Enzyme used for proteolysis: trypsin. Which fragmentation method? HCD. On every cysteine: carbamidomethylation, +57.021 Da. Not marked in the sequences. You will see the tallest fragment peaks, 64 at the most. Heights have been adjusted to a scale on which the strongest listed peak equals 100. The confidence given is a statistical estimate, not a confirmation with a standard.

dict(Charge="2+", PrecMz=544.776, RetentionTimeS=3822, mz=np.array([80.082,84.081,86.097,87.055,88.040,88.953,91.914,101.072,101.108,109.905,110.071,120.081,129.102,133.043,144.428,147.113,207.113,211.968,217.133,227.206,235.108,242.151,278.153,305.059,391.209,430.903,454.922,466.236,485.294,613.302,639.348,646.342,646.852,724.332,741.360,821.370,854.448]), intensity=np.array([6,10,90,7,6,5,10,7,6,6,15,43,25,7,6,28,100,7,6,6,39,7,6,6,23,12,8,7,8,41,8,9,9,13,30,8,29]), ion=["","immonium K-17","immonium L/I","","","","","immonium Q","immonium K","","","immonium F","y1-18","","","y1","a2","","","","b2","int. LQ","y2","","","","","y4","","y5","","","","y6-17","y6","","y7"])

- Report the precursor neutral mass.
  That works out to 1087.537 Da: (m/z − 1.00728) × 2.

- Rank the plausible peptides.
  SFLQFSTMK (confident, 99%)